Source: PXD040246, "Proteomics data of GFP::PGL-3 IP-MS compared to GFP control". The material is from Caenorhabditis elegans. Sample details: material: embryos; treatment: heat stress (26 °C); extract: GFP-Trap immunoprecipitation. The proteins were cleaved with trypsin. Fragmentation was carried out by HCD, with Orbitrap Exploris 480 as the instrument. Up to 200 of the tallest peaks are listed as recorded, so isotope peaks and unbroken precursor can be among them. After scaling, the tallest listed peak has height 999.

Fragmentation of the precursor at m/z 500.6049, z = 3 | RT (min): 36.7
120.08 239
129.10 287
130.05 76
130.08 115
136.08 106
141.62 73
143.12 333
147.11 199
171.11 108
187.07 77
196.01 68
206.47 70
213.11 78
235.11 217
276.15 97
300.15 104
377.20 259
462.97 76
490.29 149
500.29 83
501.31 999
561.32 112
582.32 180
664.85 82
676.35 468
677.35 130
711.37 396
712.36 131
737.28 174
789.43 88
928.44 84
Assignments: y1 at 147.11, y2 at 276.15, y3 at 377.20, y4 at 490.29, y5 at 561.32, y6 at 676.35, y7 at 789.43, b5 at 582.32, b6 at 711.37, y1-H2O at 129.10, y1-NH3 at 130.08, internal-DA at 187.07, internal-LDA at 300.15, y6 iso1 at 677.35
Suggested sequence: KPIQDELDAITEK [0.99]
PTMs: none
Molecular formula: C65H110N16O24
Explained intensity: 47%
Bonds covered: 8 of 12
Protein match: Tubulin polymerization-promoting protein homolog (tppp-1, P91127)
Protein's organism: Caenorhabditis elegans
Order not fixed by the main ion series: K1-D5